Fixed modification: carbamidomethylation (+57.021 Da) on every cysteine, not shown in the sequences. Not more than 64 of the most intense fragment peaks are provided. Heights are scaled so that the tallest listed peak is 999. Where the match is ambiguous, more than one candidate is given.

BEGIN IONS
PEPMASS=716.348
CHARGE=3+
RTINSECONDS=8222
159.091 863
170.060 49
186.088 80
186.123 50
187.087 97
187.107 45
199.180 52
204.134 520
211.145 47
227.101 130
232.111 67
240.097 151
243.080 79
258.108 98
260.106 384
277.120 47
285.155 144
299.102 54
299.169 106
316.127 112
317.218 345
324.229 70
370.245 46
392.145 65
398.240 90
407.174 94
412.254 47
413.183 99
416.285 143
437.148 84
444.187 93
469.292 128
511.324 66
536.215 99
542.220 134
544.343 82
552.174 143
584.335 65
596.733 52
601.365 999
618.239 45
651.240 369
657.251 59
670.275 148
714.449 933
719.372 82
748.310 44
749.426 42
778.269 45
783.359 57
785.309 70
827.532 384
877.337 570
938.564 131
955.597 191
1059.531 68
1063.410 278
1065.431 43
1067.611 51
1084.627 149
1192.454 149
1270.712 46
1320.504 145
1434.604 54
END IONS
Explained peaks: 159.091 = imm(W), 186.088 = internal GQ, 186.123 = y(2)-H2O, 187.107 = y(2)-NH3, 204.134 = y(2), 227.101 = internal PE, 232.111 = a(2), 240.097 = internal EQ-H2O, 258.108 = internal EQ, 260.106 = b(2), 277.120 = internal FE, 285.155 = internal GQV, 299.169 = internal IGQ, 316.127 = internal EW, 317.218 = y(3), 392.145 = internal FED, 398.240 = internal IGQV, 407.174 = b(3), 412.254 = internal QLIG, 413.183 = internal PEW, 416.285 = y(4), 437.148 = internal CFE, 444.187 = internal WEQ, 536.215 = b(4), 542.220 = internal PEWE, 544.343 = y(5), 552.174 = internal CFED, 584.335 = y(6)-NH3, 601.365 = y(6), 651.240 = b(5), 714.449 = y(7), 783.359 = internal PEWEQL, 827.532 = y(8), 877.337 = b(7), 938.564 = y(9)-NH3, 955.597 = y(9), 1063.410 = b(8), 1067.611 = y(10)-NH3, 1084.627 = y(10), 1192.454 = b(9), 1270.712 = y(11), 1320.504 = b(10)
Peptide call: VCFEDPEWEQLIGQVLGK
Confidence: firm, 99%
Not ruled out: none found
Modified residues: only the fixed ones
Formula: C97H147N23O30S
Calculated monoisotopic mass: 2146.0405 Da
Explained intensity: 86%
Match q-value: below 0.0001
Measured neutral mass: 2146.022 Da
Residues the ladder does not order: V1-C2, P6-E7, G17-K18

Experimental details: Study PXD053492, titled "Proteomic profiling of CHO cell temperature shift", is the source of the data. Sample origin: Cricetulus griseus. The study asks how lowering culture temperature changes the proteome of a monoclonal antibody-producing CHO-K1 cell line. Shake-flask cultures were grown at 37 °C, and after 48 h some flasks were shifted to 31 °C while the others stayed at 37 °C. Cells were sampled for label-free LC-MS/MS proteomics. Recorded for this sample: strain: CHO-K1 (monoclonal antibody producing); material: cells; medium: SFM-II; treatment: temperature shift to 31 °C. The proteins had been digested by trypsin. How were the spectra acquired? On Orbitrap Eclipse, using HCD.